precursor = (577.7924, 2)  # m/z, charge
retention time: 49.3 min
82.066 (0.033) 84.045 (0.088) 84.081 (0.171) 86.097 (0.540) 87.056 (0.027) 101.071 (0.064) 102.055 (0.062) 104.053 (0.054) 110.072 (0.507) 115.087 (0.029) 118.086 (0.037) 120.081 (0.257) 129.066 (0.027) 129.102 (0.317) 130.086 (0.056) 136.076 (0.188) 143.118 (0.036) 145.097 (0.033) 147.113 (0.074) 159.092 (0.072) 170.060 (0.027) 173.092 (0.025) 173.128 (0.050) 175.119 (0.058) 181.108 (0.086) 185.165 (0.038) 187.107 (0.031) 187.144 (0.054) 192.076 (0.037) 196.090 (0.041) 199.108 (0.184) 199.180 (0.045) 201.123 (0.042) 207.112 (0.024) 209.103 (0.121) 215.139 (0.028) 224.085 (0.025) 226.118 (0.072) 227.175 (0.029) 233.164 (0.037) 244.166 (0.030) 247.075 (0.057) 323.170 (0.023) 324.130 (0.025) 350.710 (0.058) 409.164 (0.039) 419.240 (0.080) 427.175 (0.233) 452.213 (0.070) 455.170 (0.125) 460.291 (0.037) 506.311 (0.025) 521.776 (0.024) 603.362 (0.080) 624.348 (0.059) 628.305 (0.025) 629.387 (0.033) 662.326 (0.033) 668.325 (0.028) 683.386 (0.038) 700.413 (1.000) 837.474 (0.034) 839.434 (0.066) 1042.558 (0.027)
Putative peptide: MDAHPPRLFA, probability 0.99
Share of listed intensity explained: 56% | Peptide ends: one end was not made by the enzyme | Order not fixed by the main ion series: M1-D2, R7-A10
Ions assigned:
- L/I immonium, 86.10
- M immonium, 104.05
- H immonium, 110.07
- F immonium, 120.08
- internal AH-CO, 181.11
- internal AH, 209.10
- b2, 247.08
- internal DAH, 324.13
- y6 2+, 350.71
- y7 2+, 419.24
- a4, 427.18
- b4, 455.17
- y4, 506.31
- y5, 603.36
- y6-NH3, 683.39
- y6, 700.41
- y7, 837.47

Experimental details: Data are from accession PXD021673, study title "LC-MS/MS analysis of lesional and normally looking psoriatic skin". Biological source: Homo sapiens. Sample details: material: healthy skin; clinical group: healthy volunteer. The proteins had been digested by trypsin. For these measurements the instrument was Q Exactive and fragmentation was done by HCD.